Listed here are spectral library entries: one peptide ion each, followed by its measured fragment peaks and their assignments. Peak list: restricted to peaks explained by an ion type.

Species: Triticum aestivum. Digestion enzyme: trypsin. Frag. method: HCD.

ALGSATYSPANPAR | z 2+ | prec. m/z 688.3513
[136.08,7805] = immonium Y
[157.13,7752] = a2
[158.09,1235] = y1-NH3
[169.10,1299] = internal PA
[175.12,7540] = y1
[185.13,4862] = b2
[242.15,2259] = b3
[343.21,2224] = y3
[625.34,9999] = y6
[712.37,9999] = y7
[875.44,8421] = y8
[976.49,8695] = y9
[1047.53,3833] = y10
[1134.56,1453] = y11
[1191.58,5500] = y12
Estimated confidence: 0.99

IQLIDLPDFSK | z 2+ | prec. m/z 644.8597
[120.08,4921] = immonium F
[129.10,4848] = y1-H2O
[130.09,1854] = y1-NH3
[147.11,2121] = y1
[213.09,1337] = internal PD
[214.16,1136] = a2
[225.12,2815] = b2-NH3
[234.14,893] = y2
[242.15,9999] = b2
[342.20,1694] = internal LID
[355.24,1946] = b3
[360.16,1111] = internal PDF
[381.22,2284] = y3
[447.19,996] = internal PDFS
[593.29,8651] = y5
[706.38,2954] = y6
[821.41,3225] = y7
[934.49,2590] = y8
[1047.57,3574] = y9
Estimated confidence: 0.99

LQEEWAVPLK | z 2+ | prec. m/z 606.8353
[129.10,2048] = y1-H2O
[130.09,1124] = y1-NH3
[147.11,3481] = y1
[159.09,1678] = immonium W
[183.15,1388] = internal PL-CO
[211.14,1421] = internal PL
[225.12,1645] = b2-NH3
[242.15,3191] = b2
[260.20,1128] = y2
[357.25,9999] = y3
[427.16,810] = internal EEW-H2O
[445.17,716] = internal EEW
[456.32,1218] = y4
[516.21,1449] = internal EEWA
[527.36,741] = y5
[541.29,787] = y9-H2O++
[713.44,1062] = y6
[842.48,793] = y7
[1082.55,629] = y9-NH3
Estimated confidence: 0.99

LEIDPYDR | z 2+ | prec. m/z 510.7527
[112.09,389] = immonium R-NH3
[136.08,2856] = immonium Y
[158.09,383] = y1-NH3
[175.12,3042] = y1
[201.12,806] = internal ID-CO
[215.14,4782] = a2
[229.12,518] = internal ID
[243.13,3159] = b2
[275.63,976] = y4++
[453.21,369] = y3
[533.23,761] = y4-NH3
[550.26,9999] = y4
[665.29,1095] = y5
[778.38,1808] = y6
[907.41,678] = y7
Estimated confidence: 0.99